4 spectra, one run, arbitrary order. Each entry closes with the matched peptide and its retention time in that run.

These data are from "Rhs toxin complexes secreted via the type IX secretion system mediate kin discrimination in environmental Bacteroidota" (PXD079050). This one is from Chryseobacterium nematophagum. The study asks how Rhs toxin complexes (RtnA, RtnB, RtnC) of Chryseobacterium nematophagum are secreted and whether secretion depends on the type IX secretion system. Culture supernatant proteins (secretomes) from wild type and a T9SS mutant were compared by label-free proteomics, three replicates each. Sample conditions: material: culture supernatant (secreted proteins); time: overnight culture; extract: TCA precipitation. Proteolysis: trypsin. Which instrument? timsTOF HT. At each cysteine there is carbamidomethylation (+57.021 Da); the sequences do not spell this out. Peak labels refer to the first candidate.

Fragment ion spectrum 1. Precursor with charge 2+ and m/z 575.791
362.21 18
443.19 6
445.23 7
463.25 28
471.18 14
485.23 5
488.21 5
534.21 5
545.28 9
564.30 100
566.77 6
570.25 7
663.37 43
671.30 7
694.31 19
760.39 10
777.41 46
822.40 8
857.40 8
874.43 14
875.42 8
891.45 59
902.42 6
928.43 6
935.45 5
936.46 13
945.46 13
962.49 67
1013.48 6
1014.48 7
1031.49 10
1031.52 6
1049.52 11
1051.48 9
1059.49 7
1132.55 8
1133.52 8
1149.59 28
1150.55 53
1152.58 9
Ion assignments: y3 at 362.21 | y4 at 463.25 | b5-17 at 471.18 | b5 at 488.21 | y5 at 564.30 | b6-17 at 570.25 | y6 at 663.37 | b7-17 at 671.30 | y7-17 at 760.39 | y7 at 777.41 | y8-17 at 874.43 | y8 at 891.45 | y9-17 at 945.46 | y9 at 962.49 | y10-18 at 1031.52 | y10 at 1049.52
Sequence: TSANNVTTSQK
P(correct): 99%
Other contenders: none
RT (min): 16.8

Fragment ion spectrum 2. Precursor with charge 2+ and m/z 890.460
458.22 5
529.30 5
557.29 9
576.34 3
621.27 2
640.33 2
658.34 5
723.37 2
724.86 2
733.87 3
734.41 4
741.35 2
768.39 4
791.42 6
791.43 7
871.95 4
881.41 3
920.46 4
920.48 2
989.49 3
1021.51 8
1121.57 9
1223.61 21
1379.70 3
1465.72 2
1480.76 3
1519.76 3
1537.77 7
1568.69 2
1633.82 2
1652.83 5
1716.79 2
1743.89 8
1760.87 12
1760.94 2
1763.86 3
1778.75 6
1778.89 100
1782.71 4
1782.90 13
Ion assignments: b5 at 458.22 | a6 at 529.30 | b6 at 557.29 | y6 at 576.34 | b7-18 at 640.33 | b7 at 658.34 | y16-18(2+) at 724.86 | y16(2+) at 733.87 | y8 at 734.41 | y9 at 791.42 | y10 at 920.46 | b10 at 989.49 | y11 at 1021.51 | y13 at 1223.61 | y15 at 1379.70 | y17-18 at 1519.76 | y17 at 1537.77 | b18 at 1633.82
Sequence: LEASGVTTTQ(deam)GGTGSTAIK
P(correct): 99%
Other contenders: none
RT (min): 28.0

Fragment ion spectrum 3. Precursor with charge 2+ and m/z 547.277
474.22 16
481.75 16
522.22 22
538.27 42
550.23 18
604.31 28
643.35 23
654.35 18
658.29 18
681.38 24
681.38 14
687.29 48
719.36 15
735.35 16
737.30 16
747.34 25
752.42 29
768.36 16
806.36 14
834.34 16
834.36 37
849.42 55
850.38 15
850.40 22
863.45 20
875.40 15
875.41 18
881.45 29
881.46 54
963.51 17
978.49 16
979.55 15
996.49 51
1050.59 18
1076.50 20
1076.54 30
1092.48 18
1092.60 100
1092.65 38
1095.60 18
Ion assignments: b8(2+) at 474.22 | precursor-18(2+) at 538.27 | b5 at 550.23 | y5 at 681.38 | b6 at 687.29 | y6 at 752.42 | a7 at 806.36 | b7 at 834.36 | y7-18 at 863.45 | y7 at 881.46 | y8-18 at 978.49 | y8 at 996.49
Sequence: PDEAHHFLK
P(correct): 99%
Other contenders: none
RT (min): 31.3

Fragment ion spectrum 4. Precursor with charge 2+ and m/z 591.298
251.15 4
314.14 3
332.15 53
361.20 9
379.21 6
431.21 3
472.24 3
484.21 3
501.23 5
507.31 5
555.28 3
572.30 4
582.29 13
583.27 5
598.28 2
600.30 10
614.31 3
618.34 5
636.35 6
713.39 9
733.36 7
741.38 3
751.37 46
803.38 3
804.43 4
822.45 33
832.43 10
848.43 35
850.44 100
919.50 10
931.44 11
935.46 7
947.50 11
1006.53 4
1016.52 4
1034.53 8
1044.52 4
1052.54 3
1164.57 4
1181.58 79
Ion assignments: b2 at 251.15 | y3-18 at 314.14 | y3 at 332.15 | b3-18 at 361.20 | b3 at 379.21 | y4 at 431.21 | KEDV internal at 472.24 | QKED internal at 501.23 | b4 at 507.31 | precursor-18(2+) at 582.29 | b5-18 at 618.34 | b5 at 636.35 | b6-18 at 733.36 | b6 at 751.37 | y7 at 803.38 | a7 at 822.45 | b7-18 at 832.43 | b7 at 850.44 | a8 at 919.50 | y8 at 931.44 | b8 at 947.50 | a9 at 1006.53 | b9-18 at 1016.52 | b9 at 1034.53 | y9 at 1044.52 | precursor at 1181.58
Sequence: HIQKEDVPSE
P(correct): 99%
Other contenders: none
RT (min): 18.7